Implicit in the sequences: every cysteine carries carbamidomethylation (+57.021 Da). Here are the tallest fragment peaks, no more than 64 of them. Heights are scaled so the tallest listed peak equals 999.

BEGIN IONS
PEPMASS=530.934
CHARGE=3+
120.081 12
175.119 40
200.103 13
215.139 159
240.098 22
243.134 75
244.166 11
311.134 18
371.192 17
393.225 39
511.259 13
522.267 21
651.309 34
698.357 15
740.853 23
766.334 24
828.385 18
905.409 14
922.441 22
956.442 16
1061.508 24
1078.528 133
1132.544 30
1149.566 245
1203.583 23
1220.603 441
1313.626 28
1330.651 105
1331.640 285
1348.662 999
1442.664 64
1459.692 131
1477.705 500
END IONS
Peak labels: y1 +R 175.119, y3 +AF 393.225, y4 +E 522.267, y5 +E 651.309, y6 +D 766.334, y7 +R 922.441, y8(2+) +V 511.259, y9 +G 1078.528, y10 +A 1149.566, y11 +A 1220.603, y12 +Q 1348.662, y13 +E 1477.705, b2 +LE 243.134, b3 +Q 371.192, y7-NH3 905.409, y9-NH3 1061.508, y10-NH3 1132.544, y11-NH3 1203.583, y12-H2O 1330.651, y12-NH3 1331.640, y13-H2O 1459.692, a2 215.139, int(QA) 200.103, immonium F 120.081
Call: LEQAAGVRDEEAFR (confidence 99%)
Mods: none; Calculated mass: 1589.7798 Da; Bonds covered: 12 of 13; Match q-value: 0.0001; Precursor neutral mass: 1589.780 Da; Residues whose order the peaks leave open: A12-F13

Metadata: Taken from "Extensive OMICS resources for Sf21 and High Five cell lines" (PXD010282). The study covers Spodoptera frugiperda and Trichoplusia ni. Experimental condition: strain: High Five; material: cells; extract: tryptic peptides, high pH reversed-phase prefractionated; method: MaxQuant Andromeda peak list, HCD FTMS. Cleavage enzyme: trypsin. The software merged each recognised isotope cluster into one peak at charge 1.